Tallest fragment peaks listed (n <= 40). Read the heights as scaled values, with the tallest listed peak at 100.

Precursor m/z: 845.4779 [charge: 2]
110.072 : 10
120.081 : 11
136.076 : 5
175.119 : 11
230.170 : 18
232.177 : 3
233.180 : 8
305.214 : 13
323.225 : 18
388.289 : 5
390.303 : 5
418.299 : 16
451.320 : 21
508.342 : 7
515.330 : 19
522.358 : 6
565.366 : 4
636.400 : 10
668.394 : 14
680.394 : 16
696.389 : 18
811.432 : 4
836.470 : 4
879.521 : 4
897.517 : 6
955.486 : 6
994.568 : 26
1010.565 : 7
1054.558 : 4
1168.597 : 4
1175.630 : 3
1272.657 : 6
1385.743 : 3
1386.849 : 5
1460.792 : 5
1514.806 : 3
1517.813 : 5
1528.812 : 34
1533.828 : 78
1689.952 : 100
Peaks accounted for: 120.081 = immonium F; 305.214 = intact tag; 390.303 = a1; 418.299 = b1; 451.320 = y1; 522.358 = y2; 565.366 = b2; 636.400 = y3; 680.394 = b3; 811.432 = b4; 836.470 = parent-H2O^2; 879.521 = y6; 955.486 = b6; 1010.565 = y7; 1054.558 = b7; 1168.597 = b8; 1272.657 = y9; 1689.952 = parent
Peptide call: [TMTpro]-LFDMGSVNAK[TMTpro]
Confidence in the match: 99%
Modified residues: a TMTpro tag on the N-terminus and a TMTpro tag on K10
Elemental formula: C63[13C]14H126N14[15N]4O21S
Calculated monoisotopic mass: 1688.9417 Da
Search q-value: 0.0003
Organism: Python bivittatus
Neutral mass: 1688.941 Da
Stretches of unproven order: G5-S6

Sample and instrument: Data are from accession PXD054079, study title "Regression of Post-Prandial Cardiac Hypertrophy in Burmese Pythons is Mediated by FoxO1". Sample origin: Python bivittatus. Recorded for this sample: material: heart ventricle tissue; mixed: pooled feeding timepoints (TMT multiplex). The enzyme used for digestion was trypsin. Acquired on Q Exactive HF-X. Processing: isotope clusters collapsed and converted to charge 1; other peaks left as measured.